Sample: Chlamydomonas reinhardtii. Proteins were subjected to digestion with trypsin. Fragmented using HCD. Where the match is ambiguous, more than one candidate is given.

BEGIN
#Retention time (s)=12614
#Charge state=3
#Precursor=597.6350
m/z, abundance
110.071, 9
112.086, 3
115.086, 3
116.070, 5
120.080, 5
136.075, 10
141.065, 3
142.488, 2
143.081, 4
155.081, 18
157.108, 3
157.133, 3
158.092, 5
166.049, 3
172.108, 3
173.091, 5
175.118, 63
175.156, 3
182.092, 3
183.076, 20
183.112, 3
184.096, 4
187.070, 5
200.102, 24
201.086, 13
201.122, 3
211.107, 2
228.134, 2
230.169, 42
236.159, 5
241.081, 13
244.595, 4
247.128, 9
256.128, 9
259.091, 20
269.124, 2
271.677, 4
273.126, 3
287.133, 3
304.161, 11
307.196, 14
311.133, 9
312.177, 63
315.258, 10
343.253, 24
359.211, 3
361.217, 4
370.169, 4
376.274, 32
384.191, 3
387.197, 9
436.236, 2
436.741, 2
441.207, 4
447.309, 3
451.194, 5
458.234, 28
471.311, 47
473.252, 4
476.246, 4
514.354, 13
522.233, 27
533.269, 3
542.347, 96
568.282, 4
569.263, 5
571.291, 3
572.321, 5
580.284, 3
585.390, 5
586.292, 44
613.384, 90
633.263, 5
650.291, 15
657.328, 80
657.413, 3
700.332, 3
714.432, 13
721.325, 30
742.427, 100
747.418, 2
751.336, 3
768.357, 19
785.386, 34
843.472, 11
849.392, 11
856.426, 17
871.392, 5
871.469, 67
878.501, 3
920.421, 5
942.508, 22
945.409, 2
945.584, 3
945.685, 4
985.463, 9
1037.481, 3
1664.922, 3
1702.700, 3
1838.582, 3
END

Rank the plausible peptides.
(+229.16)-IQAAEEAQAQAM(+15.99)ER (near certain, 99%)

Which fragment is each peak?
[(742.427, "b(5)"), (542.347, "b(3)"), (613.384, "b(4)"), (657.328, "y(6)-CH4SO"), (871.469, "b(6)"), (175.118, "y(1)"), (471.311, "b(2)"), (586.292, "y(5)-CH4SO"), (230.169, "cleaved tag"), (785.386, "y(7)-CH4SO"), (721.325, "y(6)"), (458.234, "y(4)-CH4SO"), (522.233, "y(4)"), (343.253, "b(1)"), (200.102, "QA internal"), (942.508, "b(7)"), (183.076, "AE-H2O internal"), (259.091, "EE internal"), (856.426, "y(8)-CH4SO"), (650.291, "y(5)"), (241.081, "EE-H2O internal"), (514.354, "a(3)"), (201.086, "AE internal"), (714.432, "a(5)"), (304.161, "y(2)"), (849.392, "y(7)"), (843.472, "a(6)"), (315.258, "a(1)"), (985.463, "y(9)-CH4SO"), (387.197, "y(3)-CH4SO"), (633.263, "y(5)-NH3"), (585.390, "a(4)"), (173.091, "AE-CO internal"), (158.092, "y(1)-NH3"), (920.421, "y(8)"), (451.194, "y(3)"), (143.081, "AA internal"), (112.086, "imm. R-NH3"), (172.108, "QA-CO internal"), (287.133, "y(2)-NH3"), (115.086, "AA-CO internal"), (157.108, "y(1)-H2O")]